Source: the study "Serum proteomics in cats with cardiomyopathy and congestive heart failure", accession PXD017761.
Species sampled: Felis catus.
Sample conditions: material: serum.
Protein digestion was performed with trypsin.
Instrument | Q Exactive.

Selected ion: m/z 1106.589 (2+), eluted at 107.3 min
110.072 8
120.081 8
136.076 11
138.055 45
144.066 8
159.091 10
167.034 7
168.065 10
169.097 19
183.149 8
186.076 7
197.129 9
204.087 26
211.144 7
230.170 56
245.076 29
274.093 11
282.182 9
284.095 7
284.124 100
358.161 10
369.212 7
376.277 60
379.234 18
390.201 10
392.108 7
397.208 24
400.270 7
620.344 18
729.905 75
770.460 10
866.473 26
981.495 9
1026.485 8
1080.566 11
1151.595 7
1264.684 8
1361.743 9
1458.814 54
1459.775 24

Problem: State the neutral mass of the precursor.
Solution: With 1.00728 as the proton mass, (m/z − 1.00728) × 2 = 2211.163 Da.

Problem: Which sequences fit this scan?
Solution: DELPADLPPLAVDFVEDK[+229.1629] - 99%

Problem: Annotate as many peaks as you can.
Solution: int(PAD) = 284.124 | y11²⁺ = 729.905 | y1 = 376.277 | cleaved tag = 230.170 | y11 = 1458.814 | b2 = 245.076 | y5 = 866.473 | int(LPAD) = 397.208 | int(PA) = 169.097 | y3 = 620.344 | int(PPLA) = 379.234 | y7 = 1080.566 | b3 = 358.161 | int(LPA) = 282.182 | y6 = 981.495 | y10 = 1361.743 | y9 = 1264.684 | int(LP-CO) = 183.149 | imm F = 120.081 | y8 = 1151.595 | int(LP) = 211.144

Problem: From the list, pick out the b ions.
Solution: b2 and b3.

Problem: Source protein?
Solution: Albumin (ALB, P49064), residues 320 to 337.